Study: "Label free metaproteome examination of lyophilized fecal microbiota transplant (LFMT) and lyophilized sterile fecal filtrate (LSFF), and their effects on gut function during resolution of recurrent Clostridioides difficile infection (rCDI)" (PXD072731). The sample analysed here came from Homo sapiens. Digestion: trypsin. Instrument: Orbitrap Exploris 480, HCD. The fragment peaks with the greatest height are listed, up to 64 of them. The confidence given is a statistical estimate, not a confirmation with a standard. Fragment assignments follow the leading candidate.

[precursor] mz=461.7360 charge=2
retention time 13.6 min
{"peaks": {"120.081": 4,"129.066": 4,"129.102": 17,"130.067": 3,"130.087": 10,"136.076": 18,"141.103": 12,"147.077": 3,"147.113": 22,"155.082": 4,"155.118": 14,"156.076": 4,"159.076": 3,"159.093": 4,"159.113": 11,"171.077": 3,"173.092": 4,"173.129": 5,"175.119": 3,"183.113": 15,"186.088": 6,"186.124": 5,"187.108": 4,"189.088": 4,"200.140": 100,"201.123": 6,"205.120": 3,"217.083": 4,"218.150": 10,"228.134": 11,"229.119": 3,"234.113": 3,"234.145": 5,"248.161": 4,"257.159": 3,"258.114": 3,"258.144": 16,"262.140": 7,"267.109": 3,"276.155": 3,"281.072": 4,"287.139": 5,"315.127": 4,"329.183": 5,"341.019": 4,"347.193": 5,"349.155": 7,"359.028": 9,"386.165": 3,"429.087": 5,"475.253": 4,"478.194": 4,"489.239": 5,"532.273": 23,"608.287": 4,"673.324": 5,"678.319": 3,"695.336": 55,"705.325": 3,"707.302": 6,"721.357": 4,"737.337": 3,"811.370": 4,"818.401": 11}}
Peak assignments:
200.140	a2
695.336	y6
532.273	y5
147.113	y1
136.076	immonium Y
129.102	y1-H2O
228.134	b2
218.150	y2
130.087	y1-NH3
201.123	y2-NH3
186.088	internal-GQ
347.193	y3
329.183	y3-H2O
478.194	internal-YGQE
475.253	y4
705.325	b6
386.165	internal-GQEA
Proposed sequence: NIYGQEAK (high)
Mods: none
Molecular formula: C40H63N11O14
Calculated mass: 921.4556 Da
Intensity explained: 55%
Backbone bonds with an ion: 6 of 7
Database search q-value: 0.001
Protein match: Cadherin-related family member 2 (CDHR2, Q9BYE9)
Protein positions: 327-334
Precursor neutral mass: 921.457 Da
Specificity: one end was not made by the enzyme